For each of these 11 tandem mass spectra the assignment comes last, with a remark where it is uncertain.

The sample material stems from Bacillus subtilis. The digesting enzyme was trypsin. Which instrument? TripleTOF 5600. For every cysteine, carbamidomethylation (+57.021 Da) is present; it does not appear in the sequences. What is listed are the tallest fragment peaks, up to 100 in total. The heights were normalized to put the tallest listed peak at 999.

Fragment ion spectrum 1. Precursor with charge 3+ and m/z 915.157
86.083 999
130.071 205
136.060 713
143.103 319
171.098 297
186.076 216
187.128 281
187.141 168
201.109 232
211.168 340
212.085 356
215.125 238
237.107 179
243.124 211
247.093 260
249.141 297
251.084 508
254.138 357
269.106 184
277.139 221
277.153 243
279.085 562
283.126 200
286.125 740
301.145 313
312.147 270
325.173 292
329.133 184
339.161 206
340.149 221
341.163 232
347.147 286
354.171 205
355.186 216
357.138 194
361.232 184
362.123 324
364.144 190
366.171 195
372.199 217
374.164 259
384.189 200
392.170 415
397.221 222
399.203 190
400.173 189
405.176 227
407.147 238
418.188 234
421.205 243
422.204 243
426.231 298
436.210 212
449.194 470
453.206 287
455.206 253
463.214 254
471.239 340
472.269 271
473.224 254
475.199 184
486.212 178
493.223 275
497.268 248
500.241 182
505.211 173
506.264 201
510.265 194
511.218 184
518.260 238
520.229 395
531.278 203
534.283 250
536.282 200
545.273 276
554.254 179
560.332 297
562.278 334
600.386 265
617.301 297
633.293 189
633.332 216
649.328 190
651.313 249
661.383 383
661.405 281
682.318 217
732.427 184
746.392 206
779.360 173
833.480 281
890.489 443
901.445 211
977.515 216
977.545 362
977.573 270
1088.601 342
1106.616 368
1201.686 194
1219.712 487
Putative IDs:
#1 GIDYLAQGTLYTDIIESGTATAQTIK, probability 90%
Assigned peaks: 560.332 y5, 661.383 y6, 732.427 y7, 833.480 y8, 890.489 y9, 977.515 y10, 449.194 b4, 562.278 b5, 633.332 b6, 472.269 y4-NH3, 545.273 y11-NH3++, 901.445 b9-H2O, 421.205 a4

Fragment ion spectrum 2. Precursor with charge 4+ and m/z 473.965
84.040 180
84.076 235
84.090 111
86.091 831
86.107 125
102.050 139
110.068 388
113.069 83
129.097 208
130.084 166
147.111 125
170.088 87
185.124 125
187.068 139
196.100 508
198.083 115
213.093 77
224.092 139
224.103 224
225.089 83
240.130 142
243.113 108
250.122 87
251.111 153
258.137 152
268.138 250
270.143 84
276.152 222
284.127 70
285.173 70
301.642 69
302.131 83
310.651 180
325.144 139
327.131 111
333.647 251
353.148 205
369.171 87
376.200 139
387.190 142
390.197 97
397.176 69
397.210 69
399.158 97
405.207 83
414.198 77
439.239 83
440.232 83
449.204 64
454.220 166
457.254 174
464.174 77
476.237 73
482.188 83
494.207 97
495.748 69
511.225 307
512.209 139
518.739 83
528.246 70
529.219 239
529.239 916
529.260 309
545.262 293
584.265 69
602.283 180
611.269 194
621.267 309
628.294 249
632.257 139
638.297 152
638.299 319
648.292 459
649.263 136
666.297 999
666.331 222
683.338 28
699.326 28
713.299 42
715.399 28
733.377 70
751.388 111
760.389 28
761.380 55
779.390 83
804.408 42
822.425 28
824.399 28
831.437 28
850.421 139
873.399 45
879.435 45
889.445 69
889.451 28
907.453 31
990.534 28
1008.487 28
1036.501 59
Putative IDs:
#1 QREDHIAGEITS(+79.97)AEEK, probability 80%
#2 QREDHIAGEIT(+79.97)SAEEK, probability 15%
Assigned peaks for the leading candidate: 147.111 y1, 276.152 y2, 476.237 y4, 285.173 b2, 529.239 b4, 666.297 b5, 333.647 b5++, 779.390 b6, 390.197 b6++, 850.421 b7, 907.453 b8, 454.220 b8++, 1036.501 b9, 518.739 b9++, 130.084 y1-NH3, 387.190 y3-H2O, 545.262 y5-H3PO4, 268.138 b2-NH3, 397.176 b3-NH3, 511.225 b4-H2O, 512.209 b4-NH3, 648.292 b5-H2O, 649.263 b5-NH3, 325.144 b5-NH3++, 761.380 b6-H2O, 889.445 b8-H2O, 638.299 a5, 751.388 a6, 822.425 a7, 1008.487 a9

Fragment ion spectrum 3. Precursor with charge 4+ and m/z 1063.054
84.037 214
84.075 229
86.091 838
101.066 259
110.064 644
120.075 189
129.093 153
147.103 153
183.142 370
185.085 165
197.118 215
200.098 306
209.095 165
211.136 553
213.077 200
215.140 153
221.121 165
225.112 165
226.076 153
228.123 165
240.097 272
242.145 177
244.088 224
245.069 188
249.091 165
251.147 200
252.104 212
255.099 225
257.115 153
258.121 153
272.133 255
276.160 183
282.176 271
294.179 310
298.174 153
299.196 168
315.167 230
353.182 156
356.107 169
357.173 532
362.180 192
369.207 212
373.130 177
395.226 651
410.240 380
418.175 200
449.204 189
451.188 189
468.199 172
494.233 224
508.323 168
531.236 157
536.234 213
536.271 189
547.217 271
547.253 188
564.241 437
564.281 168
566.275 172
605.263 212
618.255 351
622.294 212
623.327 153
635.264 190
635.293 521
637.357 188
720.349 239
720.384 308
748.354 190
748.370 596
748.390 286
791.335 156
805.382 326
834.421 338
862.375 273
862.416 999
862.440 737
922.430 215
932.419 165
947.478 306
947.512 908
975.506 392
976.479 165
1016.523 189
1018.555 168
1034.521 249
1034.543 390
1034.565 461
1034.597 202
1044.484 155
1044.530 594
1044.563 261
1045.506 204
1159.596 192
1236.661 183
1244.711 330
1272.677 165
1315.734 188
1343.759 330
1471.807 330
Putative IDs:
#1 DRYEAIGGISPLAQITEQQAHNLEQHLNEIQDEITFK, probability 90%
Assigned peaks: 294.179 y2, 395.226 y3, 508.323 y4, 637.357 y5, 272.133 b2, 564.241 b4, 635.293 b5, 748.370 b6, 805.382 b7, 862.416 b8, 975.506 b9, 1159.596 b11, 1272.677 b12, 862.440 y7-H2O, 976.479 y8-NH3, 418.175 b3-NH3, 209.095 b3-H2O++, 547.217 b4-NH3, 618.255 b5-NH3, 1044.530 b10-H2O, 1045.506 b10-NH3, 834.421 a8, 315.167 GGIS internal, 410.240 PLAQ internal

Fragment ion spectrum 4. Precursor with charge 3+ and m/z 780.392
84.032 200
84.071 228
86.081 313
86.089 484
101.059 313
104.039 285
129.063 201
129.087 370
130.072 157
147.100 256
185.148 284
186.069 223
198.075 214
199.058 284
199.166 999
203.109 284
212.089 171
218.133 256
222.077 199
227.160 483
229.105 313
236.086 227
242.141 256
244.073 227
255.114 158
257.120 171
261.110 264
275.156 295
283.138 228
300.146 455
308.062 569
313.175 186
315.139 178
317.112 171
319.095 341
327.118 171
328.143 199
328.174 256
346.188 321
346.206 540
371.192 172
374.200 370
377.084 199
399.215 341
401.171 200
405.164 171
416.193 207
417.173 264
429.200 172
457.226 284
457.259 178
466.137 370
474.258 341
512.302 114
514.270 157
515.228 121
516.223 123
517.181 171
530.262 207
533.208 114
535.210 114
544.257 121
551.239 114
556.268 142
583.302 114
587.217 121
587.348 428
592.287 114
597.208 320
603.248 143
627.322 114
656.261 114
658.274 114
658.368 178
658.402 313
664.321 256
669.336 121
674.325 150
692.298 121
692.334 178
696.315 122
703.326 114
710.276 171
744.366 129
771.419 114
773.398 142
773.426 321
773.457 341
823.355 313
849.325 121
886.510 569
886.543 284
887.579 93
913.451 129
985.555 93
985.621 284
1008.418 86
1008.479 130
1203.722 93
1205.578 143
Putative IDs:
#1 IIM(+15.99)CSAMGQQSMVIDAIQAGAK, probability 85%
Assigned peaks: 346.206 y4, 474.258 y5, 587.348 y6, 773.426 y8, 886.510 y9, 985.555 y10, 692.298 b6, 823.355 b7, 1008.418 b9, 516.223 b4-H2O, 603.248 b5-H2O

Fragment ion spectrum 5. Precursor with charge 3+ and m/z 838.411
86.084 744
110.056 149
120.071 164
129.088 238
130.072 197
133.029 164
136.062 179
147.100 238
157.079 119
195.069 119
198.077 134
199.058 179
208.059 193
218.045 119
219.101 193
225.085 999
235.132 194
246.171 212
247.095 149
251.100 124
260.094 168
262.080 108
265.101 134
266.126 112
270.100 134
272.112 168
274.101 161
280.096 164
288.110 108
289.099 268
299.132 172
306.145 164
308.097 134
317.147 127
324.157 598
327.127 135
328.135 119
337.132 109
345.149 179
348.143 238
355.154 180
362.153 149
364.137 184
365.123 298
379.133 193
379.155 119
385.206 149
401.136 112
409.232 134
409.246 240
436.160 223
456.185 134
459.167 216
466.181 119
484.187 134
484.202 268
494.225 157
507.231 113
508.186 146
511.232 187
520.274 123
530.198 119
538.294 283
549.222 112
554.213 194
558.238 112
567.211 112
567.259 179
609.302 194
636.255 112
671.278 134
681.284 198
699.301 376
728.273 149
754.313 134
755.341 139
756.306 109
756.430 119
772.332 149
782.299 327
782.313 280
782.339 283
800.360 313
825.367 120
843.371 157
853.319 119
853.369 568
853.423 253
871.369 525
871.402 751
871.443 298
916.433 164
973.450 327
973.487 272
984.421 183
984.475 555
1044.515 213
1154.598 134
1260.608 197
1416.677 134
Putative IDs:
#1 SHVCTNTAIIGVDTAGCFAEYVK, probability 90%
Assigned peaks: 409.246 y3, 538.294 y4, 916.433 y7, 973.450 y8, 1416.677 y13, 484.202 b4, 699.301 b6, 800.360 b7, 871.369 b8, 984.475 b9, 520.274 y4-H2O, 466.181 b4-H2O, 681.284 b6-H2O, 782.313 b7-H2O, 853.369 b8-H2O

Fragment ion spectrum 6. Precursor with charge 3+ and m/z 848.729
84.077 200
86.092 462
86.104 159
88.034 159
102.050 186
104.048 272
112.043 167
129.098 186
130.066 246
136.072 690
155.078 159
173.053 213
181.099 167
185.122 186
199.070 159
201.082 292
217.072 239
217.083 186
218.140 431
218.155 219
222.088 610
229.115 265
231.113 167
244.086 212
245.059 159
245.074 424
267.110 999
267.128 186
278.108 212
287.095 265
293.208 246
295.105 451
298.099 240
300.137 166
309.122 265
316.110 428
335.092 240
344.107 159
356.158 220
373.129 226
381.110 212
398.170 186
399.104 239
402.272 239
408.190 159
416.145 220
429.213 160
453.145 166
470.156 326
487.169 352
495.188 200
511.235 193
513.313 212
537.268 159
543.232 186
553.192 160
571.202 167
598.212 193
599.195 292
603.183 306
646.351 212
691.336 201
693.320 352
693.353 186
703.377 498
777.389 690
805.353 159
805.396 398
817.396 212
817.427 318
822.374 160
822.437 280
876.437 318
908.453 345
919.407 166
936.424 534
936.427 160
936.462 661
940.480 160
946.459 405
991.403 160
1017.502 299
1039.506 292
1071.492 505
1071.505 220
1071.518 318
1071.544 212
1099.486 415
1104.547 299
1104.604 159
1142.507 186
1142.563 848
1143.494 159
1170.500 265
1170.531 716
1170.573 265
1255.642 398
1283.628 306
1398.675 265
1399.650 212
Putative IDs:
#1 MYLERENYAIDEAENGDEAIAK, probability 90%
Assigned peaks: 402.272 y4, 646.351 y6, 817.396 y8, 946.459 y9, 1017.502 y10, 408.190 b3, 822.374 b6, 936.424 b7, 1099.486 b8, 1170.531 b9, 1283.628 b10, 513.313 y5-H2O, 805.353 b6-NH3, 919.407 b7-NH3, 1071.492 a8

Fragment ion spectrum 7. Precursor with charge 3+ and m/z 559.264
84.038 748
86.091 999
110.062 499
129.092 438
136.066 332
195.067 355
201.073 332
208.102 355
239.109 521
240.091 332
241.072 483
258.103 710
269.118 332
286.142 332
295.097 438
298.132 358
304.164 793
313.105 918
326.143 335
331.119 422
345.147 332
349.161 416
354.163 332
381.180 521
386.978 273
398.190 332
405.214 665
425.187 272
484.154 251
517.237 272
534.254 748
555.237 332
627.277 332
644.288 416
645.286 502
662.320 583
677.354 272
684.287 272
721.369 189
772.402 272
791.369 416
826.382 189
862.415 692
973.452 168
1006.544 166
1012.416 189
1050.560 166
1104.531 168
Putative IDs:
#1 ESNLQEIAEQETER, probability 90%
Assigned peaks: 304.164 y2, 405.214 y3, 534.254 y4, 662.320 y5, 791.369 y6, 1104.531 y9, 331.119 b3, 517.237 y4-NH3, 645.286 y5-NH3, 721.369 y12-H2O++, 555.237 b5-NH3, 684.287 b6-NH3

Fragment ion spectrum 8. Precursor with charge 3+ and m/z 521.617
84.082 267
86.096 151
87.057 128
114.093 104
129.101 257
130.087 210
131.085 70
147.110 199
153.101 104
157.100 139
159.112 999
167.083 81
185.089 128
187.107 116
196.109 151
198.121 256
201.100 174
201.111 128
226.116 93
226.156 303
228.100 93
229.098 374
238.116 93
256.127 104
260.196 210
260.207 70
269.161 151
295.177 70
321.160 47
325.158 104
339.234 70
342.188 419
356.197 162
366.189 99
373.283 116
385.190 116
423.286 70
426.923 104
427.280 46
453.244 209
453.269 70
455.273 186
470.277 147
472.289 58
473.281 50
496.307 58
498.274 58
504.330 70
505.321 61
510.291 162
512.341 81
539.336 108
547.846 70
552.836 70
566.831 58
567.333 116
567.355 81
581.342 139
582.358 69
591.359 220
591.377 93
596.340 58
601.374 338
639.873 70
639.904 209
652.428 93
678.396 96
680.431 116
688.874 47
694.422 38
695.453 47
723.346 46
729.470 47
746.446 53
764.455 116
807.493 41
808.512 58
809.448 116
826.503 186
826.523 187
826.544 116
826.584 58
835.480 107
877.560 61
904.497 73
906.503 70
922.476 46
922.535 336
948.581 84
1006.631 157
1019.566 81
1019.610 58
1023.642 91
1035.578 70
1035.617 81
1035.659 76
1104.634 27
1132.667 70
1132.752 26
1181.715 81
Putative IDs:
#1 SVPSAS(+79.97)KPKPMILK, probability 80%
#2 SVPS(+79.97)ASKPKPMILK, probability 20%
Assigned peaks for the leading candidate: 260.196 y2, 373.283 y3, 601.374 y5, 729.470 y6, 826.523 y7, 688.874 y12++, 187.107 b2, 129.101 y1-H2O, 130.087 y1-NH3, 1023.642 y9-H3PO4, 547.846 y10-H3PO4++, 1181.715 y11-H3PO4, 591.359 y11-H3PO4++, 159.112 a2, 256.127 PSA internal, 470.277 KPMI internal, 567.333 PKPMI internal, 84.082 Imm-K-NH3, 86.096 Imm-L/I

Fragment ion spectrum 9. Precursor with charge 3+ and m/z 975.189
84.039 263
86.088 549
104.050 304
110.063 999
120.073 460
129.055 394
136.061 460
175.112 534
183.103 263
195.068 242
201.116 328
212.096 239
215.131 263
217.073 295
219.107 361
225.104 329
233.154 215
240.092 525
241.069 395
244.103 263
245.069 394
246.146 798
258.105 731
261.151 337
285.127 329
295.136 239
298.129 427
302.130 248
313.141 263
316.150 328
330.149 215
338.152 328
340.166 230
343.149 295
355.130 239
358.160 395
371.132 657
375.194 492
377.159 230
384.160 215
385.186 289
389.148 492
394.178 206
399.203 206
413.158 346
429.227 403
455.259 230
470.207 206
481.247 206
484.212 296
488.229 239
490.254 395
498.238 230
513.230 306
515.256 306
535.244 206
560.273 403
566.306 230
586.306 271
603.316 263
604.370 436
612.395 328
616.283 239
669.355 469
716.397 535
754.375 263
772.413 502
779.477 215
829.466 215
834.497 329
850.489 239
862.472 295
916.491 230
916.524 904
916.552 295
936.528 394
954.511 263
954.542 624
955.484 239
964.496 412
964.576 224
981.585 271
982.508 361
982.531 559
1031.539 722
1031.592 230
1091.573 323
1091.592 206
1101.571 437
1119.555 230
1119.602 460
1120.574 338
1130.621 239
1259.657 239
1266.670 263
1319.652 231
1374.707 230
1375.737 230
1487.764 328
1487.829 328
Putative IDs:
#1 EQMVQRPLHFAVIDEVDSILIDEAR, probability 99%
Assigned peaks: 375.194 y3, 603.316 y5, 716.397 y6, 829.466 y7, 916.524 y8, 1031.539 y9, 1130.621 y10, 1259.657 y11, 1487.764 y13, 258.105 b2, 389.148 b3, 616.283 b5, 982.508 b8, 1119.555 b9, 669.355 b11++, 371.132 b3-H2O, 470.207 b4-H2O, 754.375 b6-H2O, 964.496 b8-H2O, 1101.571 b9-H2O, 1319.652 b11-H2O, 316.150 DSI internal, 358.160 IDE internal

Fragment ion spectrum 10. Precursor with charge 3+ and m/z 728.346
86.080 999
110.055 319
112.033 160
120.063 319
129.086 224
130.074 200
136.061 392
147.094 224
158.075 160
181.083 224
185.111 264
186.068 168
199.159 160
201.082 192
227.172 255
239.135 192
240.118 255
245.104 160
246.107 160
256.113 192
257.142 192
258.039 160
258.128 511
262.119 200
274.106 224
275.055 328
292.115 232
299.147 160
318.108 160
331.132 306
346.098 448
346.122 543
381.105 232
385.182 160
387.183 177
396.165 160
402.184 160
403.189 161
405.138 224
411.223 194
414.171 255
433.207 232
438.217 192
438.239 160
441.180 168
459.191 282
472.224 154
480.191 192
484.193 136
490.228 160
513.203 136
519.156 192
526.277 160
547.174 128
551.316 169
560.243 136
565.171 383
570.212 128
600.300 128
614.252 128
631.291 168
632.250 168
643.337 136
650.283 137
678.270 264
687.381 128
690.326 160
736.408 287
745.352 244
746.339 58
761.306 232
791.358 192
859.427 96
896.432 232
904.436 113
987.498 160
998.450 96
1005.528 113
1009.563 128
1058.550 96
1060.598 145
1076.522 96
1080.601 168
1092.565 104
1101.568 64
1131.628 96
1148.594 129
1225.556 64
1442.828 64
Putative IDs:
#1 ILCGYSDIT(+79.97)ALCNAIYQK, probability 55%
#2 ILCGYS(+79.97)DITALCNAIYQK, probability 30%
Assigned peaks for the leading candidate: 438.239 y3, 551.316 y4, 736.408 y6, 896.432 y7, 631.291 y10++, 745.352 y12++, 227.172 b2, 791.358 b7-H2O, 904.436 b8-H2O, 1076.522 b10-H3PO4

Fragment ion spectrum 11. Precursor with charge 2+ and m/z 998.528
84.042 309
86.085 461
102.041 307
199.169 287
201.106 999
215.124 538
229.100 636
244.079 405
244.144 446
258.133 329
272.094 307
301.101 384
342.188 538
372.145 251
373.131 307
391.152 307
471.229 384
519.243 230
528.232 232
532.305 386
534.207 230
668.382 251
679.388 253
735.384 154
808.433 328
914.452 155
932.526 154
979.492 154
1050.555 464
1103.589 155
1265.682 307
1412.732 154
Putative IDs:
#1 DLIELFSQAGNEFISGQK, probability 60%
Assigned peaks: 532.305 y5, 679.388 y6, 808.433 y7, 979.492 y9